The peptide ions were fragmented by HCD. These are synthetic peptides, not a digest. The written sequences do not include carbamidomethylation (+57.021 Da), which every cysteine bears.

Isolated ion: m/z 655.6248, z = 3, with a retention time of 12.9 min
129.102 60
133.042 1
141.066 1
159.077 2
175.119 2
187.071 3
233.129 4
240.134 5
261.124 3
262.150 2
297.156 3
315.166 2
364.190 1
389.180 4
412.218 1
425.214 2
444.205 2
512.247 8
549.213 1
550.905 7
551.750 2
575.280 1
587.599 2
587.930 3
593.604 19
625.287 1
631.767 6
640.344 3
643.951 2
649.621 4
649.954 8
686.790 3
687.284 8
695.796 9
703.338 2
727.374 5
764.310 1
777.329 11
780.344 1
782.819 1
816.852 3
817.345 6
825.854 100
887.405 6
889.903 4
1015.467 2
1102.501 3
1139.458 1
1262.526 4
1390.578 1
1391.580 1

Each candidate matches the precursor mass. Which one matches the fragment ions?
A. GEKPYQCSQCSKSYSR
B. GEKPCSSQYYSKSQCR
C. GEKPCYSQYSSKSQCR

Answer: A (GEKPYQCSQCSKSYSR).

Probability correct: 99%
Marked peaks: 825.854 = y13(2+), 593.604 = y14(3+), 777.329 = y12(2+), 695.796 = y11(2+), 512.247 = y4, 687.284 = y11-17(2+), 649.954 = prec-17(3+), 550.905 = y13(3+), 817.345 = y13-17(2+), 887.405 = y7, 631.767 = y10(2+), 727.374 = y6, 389.180 = int(PYQ), 889.903 = y14(2+), 649.621 = prec-18(3+), 1262.526 = y10, 233.129 = int(PY-28), 297.156 = b3-18, 816.852 = y13-18(2+), 640.344 = y5, 1102.501 = y9, 187.071 = b2, 261.124 = int(PY), 686.790 = y11-18(2+), 159.077 = a2, 425.214 = y3, 1015.467 = y8, 551.750 = y9(2+), 444.205 = y7(2+), 315.166 = b3, 175.119 = y1, 262.150 = y2, 703.338 = b6, 1391.580 = y11 13C, 1390.578 = y11, 364.190 = y6(2+), 549.213 = int(PYQC), 412.218 = b4, 575.280 = b5, 133.042 = C(cam) immonium